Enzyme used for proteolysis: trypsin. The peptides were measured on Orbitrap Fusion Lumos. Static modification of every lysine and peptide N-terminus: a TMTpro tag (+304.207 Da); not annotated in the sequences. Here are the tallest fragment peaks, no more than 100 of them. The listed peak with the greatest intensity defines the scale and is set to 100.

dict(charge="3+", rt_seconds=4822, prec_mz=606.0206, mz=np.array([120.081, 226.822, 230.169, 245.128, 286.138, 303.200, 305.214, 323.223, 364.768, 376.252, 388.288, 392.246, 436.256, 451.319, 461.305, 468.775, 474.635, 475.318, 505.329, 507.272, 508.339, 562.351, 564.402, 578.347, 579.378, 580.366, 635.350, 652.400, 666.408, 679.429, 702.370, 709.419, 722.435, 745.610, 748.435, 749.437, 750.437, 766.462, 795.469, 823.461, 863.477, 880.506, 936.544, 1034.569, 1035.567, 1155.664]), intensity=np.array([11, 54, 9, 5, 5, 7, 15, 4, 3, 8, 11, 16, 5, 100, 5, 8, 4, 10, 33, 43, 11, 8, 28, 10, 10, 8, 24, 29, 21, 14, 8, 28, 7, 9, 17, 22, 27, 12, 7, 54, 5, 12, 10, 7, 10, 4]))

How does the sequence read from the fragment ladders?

The 3+ precursor at m/z 606.0206 corresponds to a neutral mass of 1815.040 Da.

Start at 19.018 (water plus a proton) and follow the y series from the C-terminus:
y1 451.319: +432.301 = K(+304.21)
y2 564.402: +113.083 = L/I
y3 679.429: +115.027 = D
y4 766.462: +87.033 = S
y5 880.506: +114.044 = N
Delta mass, final y ion to intact peptide (MH+): 935.54 = residues left unassigned

Beginning at a proton (1.007), read the b ions from the N-terminus:
b1 392.246: +391.239 = S with the terminal +304.21
b2 505.329: +113.083 = L/I
b3 652.400: +147.071 = F
b4 709.419: +57.019 = G
b5 823.461: +114.042 = N
b6 936.544: +113.083 = L/I

SLFGNLNSDLK matches; calculated mass 1815.039 Da. The masses do not tell L from I, so that choice is not read from the ladders.

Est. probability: 99%
What each peak is: imm. F 120.081, cleaved tag 305.214, b1 392.246, y1 451.319, b2 505.329, y2 564.402, b3 652.400, y3 679.429, b4 709.419, y4-NH3 749.437, y4 766.462, a5 795.469, b5 823.461, y5-NH3 863.477, y5 880.506, b6 936.544